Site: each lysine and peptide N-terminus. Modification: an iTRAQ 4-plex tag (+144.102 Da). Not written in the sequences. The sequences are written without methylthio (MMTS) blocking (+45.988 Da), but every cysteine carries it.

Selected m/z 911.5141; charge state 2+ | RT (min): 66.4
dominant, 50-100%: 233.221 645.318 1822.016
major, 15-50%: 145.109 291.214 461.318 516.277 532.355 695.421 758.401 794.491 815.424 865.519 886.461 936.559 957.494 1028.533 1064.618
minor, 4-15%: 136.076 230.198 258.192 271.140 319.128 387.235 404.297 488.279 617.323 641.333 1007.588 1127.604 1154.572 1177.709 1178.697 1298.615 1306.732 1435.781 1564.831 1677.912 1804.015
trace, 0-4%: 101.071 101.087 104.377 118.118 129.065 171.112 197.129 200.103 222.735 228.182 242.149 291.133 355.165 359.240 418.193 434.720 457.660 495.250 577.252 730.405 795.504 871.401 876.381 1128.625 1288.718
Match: IEEELGAAAVYAGLK
Assignment confidence: 99%
Lower-ranked matches: none
PTMs: only the fixed ones | Mass error: +0.5 ppm | Matched intensity: 84% | Bond coverage: 14 of 14 | Precursor neutral mass: 1821.014 Da
Identified fragments: 101.071 internal GA-CO; 129.065 internal GA; 136.076 Imm-Y; 145.109 cleaved tag; 171.112 internal LG; 200.103 internal GAA; 230.198 a1+; 242.149 internal LGA; 258.192 b1+; 271.140 internal GAAA; 291.214 y1+; 359.240 a2+; 387.235 b2+; 404.297 y2+; 461.318 y3+; 488.279 a3+; 516.277 b3+; 532.355 y4+; 617.323 a4+; 645.318 b4+; 695.421 y5+; 730.405 a5+; 758.401 b5+; 794.491 y6+; 815.424 b6+; 865.519 y7+; 886.461 b7+; 936.559 y8+; 957.494 b8+; 1007.588 y9+; 1028.533 b9+; 1064.618 y10+; 1127.604 b10+; 1177.709 y11+; 1306.732 y12+; 1435.781 y13+; 1564.831 y14+; 1822.016 prec+

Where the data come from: Organisms in this study: Triticum aestivum and Triticum turgidum subsp. durum. Sample details: material: wholemeal flour (grain); extract: total extractable protein (50% 1-propanol, Tris-HCl, DTT), tryptic peptides; itraq mix: control cultivar (114, 116) and ATI-silenced line (115, 117). Protease for the digest: trypsin. Source instrument: Q Exactive HF.